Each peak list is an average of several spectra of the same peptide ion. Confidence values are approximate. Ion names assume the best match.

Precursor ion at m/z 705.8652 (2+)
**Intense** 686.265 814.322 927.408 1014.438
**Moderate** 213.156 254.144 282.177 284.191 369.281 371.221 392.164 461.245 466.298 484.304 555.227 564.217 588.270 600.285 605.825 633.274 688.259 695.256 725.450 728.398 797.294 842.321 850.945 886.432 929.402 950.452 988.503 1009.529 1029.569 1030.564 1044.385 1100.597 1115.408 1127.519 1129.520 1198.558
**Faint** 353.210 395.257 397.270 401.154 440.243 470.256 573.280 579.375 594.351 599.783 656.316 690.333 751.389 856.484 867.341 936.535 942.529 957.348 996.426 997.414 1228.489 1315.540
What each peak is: 392.164 = y3 +GC(cam)R | 555.227 = y4 +Y | 686.265 = y5 +M | 814.322 = y6 +Q | 927.408 = y7 +L | 1014.438 = y8 +S | 1127.519 = y9 +L | 1198.558 = y10 +A | 599.783 = y10^2 | 656.316 = y11^2 +L | 213.156 = b2 +VL | 284.191 = b3 +A | 397.270 = b4 +L | 484.304 = b5 +S | 725.450 = b7 +LQ | 856.484 = b8 +M | 797.294 = y6-NH3 | 996.426 = y8-H2O | 997.414 = y8-NH3 | 466.298 = b5-H2O | 579.375 = b6-H2O | 369.281 = a4
Top candidate: VLALSLQMYGC(cam)R, firm
Mods: carbamidomethylation on C11
Monoisotopic mass: 1409.7159 Da
Cleavages seen: 9 of 11
Order not fixed by the main ion series: G10-R12

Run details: Source species: Zea mays. Peptide fragmentation: CID.